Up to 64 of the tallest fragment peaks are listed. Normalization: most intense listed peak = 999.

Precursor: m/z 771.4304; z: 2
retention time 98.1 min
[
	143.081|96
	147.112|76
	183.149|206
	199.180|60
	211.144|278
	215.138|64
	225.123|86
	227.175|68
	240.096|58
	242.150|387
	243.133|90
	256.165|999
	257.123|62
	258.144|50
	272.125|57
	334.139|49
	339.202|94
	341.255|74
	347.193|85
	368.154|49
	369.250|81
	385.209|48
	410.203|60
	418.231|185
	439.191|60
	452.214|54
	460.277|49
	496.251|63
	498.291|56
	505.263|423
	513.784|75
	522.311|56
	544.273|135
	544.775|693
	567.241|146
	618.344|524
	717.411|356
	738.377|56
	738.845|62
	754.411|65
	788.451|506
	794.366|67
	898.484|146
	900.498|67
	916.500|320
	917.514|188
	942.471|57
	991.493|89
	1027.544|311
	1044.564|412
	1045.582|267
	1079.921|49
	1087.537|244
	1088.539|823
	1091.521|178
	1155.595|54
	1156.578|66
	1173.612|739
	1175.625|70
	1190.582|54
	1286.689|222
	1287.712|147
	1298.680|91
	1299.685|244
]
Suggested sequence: AALLEQQAVLSAAEK
Est. probability: 0.99
Also possible: none close
Error: +0.1 ppm | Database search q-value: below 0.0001 | Source protein: Putative serine/threonine protein phosphatase (Bd2641, Q6MJX5) | Organism: Bdellovibrio bacteriovorus | Precursor neutral mass: 1540.846 Da | Order taken from the database: A13-E14
What each peak is:
[
	143.081|96 (b2+)
	147.112|76 (y1+)
	183.149|206 (none)
	199.180|60 (int LL-CO)
	211.144|278 (none)
	215.138|64 (int LE-CO)
	225.123|86 (int LE-H2O)
	227.175|68 (int LL)
	240.096|58 (none)
	242.150|387 (none)
	243.133|90 (int LE)
	256.165|999 (b3+)
	257.123|62 (int QQ)
	258.144|50 (y2-H2O+)
	272.125|57 (int AAE)
	334.139|49 (none)
	339.202|94 (none)
	341.255|74 (a4+)
	347.193|85 (y3+)
	368.154|49 (none)
	369.250|81 (b4+)
	385.209|48 (none)
	410.203|60 (none)
	418.231|185 (y4+)
	439.191|60 (none)
	452.214|54 (none)
	460.277|49 (none)
	496.251|63 (none)
	498.291|56 (b5+)
	505.263|423 (y5+)
	513.784|75 (y10-H2O++)
	522.311|56 (none)
	544.273|135 (none)
	544.775|693 (none)
	567.241|146 (none)
	618.344|524 (y6+)
	717.411|356 (y7+)
	738.377|56 (none)
	738.845|62 (none)
	754.411|65 (b7+)
	788.451|506 (y8+)
	794.366|67 (none)
	898.484|146 (y9-H2O+)
	900.498|67 (none)
	916.500|320 (y9+)
	917.514|188 (none)
	942.471|57 (none)
	991.493|89 (none)
	1027.544|311 (y10-NH3+)
	1044.564|412 (y10+)
	1045.582|267 (none)
	1079.921|49 (none)
	1087.537|244 (none)
	1088.539|823 (none)
	1091.521|178 (none)
	1155.595|54 (y11-H2O+)
	1156.578|66 (y11-NH3+)
	1173.612|739 (y11+)
	1175.625|70 (none)
	1190.582|54 (none)
	1286.689|222 (y12+)
	1287.712|147 (none)
	1298.680|91 (none)
	1299.685|244 (none)
]

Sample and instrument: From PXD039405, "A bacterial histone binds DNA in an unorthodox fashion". Conditions of this sample: organism: Bdellovibrio bacteriovorus; material: cells; extract: whole cell extract; method: Q Exactive, HCD, 120 min gradient. Proteins were digested with trypsin. The method of fragmentation was HCD.